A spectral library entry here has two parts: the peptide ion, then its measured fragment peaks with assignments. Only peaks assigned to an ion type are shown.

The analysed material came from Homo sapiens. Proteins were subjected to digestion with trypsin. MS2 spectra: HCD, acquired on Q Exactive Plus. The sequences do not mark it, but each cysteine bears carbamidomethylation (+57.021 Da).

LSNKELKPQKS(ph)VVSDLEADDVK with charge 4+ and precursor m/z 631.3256
102.055 : 0.24 (imm E) / 129.102 : 1.00 (y1-H2O) / 130.086 : 0.24 (y1-NH3) / 147.113 : 0.51 (y1) / 173.129 : 0.24 (a2) /
187.108 : 0.08 (VS internal) / 201.123 : 0.37 (b2) / 203.066 : 0.12 (SD internal) / 226.118 : 0.24 (PQ internal) / 228.170 : 0.09 (y2-H2O) /
243.145 : 0.11 (NK internal) / 246.181 : 0.91 (y2) / 302.099 : 0.26 (ADD internal) / 354.214 : 0.19 (KPQ internal) / 361.208 : 0.24 (y3) /
395.202 : 0.07 (y7++) / 431.139 : 0.08 (EADD internal) / 443.260 : 0.10 (b4) / 476.235 : 0.24 (y4) / 547.273 : 0.94 (y5) /
554.289 : 0.08 (b5-H2O) / 572.307 : 0.21 (b5) / 578.632 : 0.24 (b15+++) / 583.849 : 0.18 (b10++) / 618.359 : 0.10 (b11-H3PO4++) /
658.305 : 0.22 (y6-H2O) / 667.895 : 0.24 (b12-H3PO4++) / 676.315 : 1.00 (y6) / 685.388 : 0.23 (b6) / 717.428 : 0.11 (b13-H3PO4++) /
789.398 : 0.25 (y7) / 813.482 : 0.10 (b7) / 818.457 : 0.33 (b15-H3PO4++) / 867.445 : 0.20 (b15++) / 874.991 : 0.11 (b16-H3PO4++) /
904.426 : 0.21 (y8) / 991.455 : 0.35 (y9)
Reliability: firm

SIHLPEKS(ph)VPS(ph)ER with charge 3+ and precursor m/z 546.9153
102.056 : 0.16 (imm E) / 110.072 : 0.67 (imm H) / 112.087 : 0.05 (imm R-NH3) / 173.129 : 0.55 (a2) / 175.119 : 0.25 (y1) /
199.108 : 0.04 (PE-CO internal) / 201.124 : 0.06 (b2) / 223.154 : 0.28 (IH-CO internal) / 227.102 : 0.15 (PE internal) / 235.621 : 0.12 (y4-H3PO4++) /
251.150 : 0.45 (IH internal) / 284.610 : 0.20 (y4++) / 304.162 : 0.07 (y2) / 320.171 : 0.20 (b3-H2O) / 338.182 : 0.55 (b3) /
355.198 : 0.22 (PEK internal) / 437.741 : 0.06 (b8-H3PO4++) / 451.268 : 0.23 (b4) / 468.282 : 0.06 (LPEK internal) / 470.236 : 1.00 (y4-H3PO4) /
569.301 : 0.07 (y5-H3PO4) / 677.362 : 0.06 (b6)
Reliability: firm